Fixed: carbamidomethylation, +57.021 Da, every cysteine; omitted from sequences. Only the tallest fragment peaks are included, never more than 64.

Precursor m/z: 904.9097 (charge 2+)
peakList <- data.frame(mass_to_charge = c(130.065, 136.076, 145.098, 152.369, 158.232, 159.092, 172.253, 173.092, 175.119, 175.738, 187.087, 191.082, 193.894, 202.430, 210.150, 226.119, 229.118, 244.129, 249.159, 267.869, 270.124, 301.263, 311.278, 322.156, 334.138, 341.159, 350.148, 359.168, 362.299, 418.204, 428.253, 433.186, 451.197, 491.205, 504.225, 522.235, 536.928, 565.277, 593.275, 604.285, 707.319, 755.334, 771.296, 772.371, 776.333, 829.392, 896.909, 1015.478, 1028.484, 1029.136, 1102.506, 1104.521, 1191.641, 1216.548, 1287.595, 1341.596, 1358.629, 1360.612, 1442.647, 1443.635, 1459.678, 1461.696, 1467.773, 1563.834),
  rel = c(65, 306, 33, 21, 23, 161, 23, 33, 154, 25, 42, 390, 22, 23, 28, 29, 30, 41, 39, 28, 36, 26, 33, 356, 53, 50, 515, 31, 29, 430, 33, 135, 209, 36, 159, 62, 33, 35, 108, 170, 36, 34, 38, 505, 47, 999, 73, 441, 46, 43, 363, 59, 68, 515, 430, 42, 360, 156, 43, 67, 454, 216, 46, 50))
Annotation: 418.204 [y4]; 604.285 [y5]; 772.371 [y7]; 829.392 [y8]; 1015.478 [y9]; 1102.506 [y10]; 1216.548 [y11]; 1287.595 [y12]; 1358.629 [y13]; 1459.678 [y14]; 350.148 [b2]; 451.197 [b3]; 522.235 [b4]; 593.275 [b5]; 707.319 [b6]; 755.334 [y7-17]; 1341.596 [y13-17]; 1442.647 [y14-17]; 433.186 [b3-18]; 504.225 [b4-18]; 776.333 [b7-18]; 322.156 [a2]; 565.277 [a5]; 145.098 [internal-TA-28]; 173.092 [internal-TA]; 226.119 [internal-GPA]; 244.129 [internal-TAA]; 341.159 [internal-WGP]; 136.076 [imm Y]; 159.092 [imm W]
Suggested sequence: YWTAANSWGPAWGERG
Conf.: 99%
Mods: none; Elemental formula: C84H109N23O23; Theoretical neutral mass: 1807.8067 Da; Share of listed intensity explained: 77%; Cleavages seen: 10 of 15; From protein: Tubulointerstitial nephritis antigen-like (TINAGL1, Q9GZM7)

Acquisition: The biological source of the sample is Homo sapiens. Experimental condition: strain: OVCAR433; material: exosomes from cell culture; health: epithelial ovarian cancer; method: Q Exactive LC-MS/MS. These are HCD spectra.